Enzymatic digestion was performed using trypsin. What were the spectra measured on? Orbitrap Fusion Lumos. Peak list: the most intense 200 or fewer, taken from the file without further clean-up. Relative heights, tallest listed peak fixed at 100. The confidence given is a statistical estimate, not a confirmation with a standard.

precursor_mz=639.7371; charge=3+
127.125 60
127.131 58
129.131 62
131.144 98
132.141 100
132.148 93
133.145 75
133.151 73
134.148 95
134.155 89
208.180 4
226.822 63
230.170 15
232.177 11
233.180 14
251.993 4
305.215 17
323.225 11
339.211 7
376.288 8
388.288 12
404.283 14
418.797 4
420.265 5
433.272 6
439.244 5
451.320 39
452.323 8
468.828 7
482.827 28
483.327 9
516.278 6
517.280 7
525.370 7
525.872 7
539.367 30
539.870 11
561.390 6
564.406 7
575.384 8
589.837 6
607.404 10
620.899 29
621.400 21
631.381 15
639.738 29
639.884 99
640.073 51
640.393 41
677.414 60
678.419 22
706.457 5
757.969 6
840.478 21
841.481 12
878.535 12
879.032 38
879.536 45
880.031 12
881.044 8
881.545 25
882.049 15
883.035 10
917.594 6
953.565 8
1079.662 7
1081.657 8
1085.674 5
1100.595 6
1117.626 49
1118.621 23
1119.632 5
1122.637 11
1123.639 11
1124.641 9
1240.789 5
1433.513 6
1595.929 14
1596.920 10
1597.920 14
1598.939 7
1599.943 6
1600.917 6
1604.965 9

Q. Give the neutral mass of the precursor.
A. 1916.189 Da, obtained as 3 × (m/z − 1.00728).

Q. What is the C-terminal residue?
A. Lysine (K).

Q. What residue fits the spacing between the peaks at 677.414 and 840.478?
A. The residue matching the gap of 163.064 is tyrosine (Y), residue mass 163.063.

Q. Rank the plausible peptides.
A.
1. (tmtpro)-VK(tmtpro)QLYPEK(tmtpro) [0.99]

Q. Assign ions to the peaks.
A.
ion	m/z
tag reporter	127.125
tag reporter	127.131
tag reporter	129.131
tag reporter	131.144
tag reporter	132.141
tag reporter	132.148
tag reporter	133.145
tag reporter	133.151
tag reporter	134.148
tag reporter	134.155
intact tag	305.215
y3++	339.211
a1	376.288
b1	404.283
b2++	418.797
y1	451.320
y1 13C	452.323
b3++	482.827
b3++ 13C	483.327
b4++	539.367
b4++ 13C	539.870
b5++	620.899
b5++ 13C	621.400
precursor+++	639.738
precursor+++ 13C	640.073
y3	677.414
y3 13C	678.419
y4	840.478
y4 13C	841.481
y5	953.565
b5	1240.789

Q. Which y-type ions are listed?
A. y1, y3, y4 and y5.

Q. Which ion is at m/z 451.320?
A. m/z 451.320 = y1; the last residue (K), charge 1+.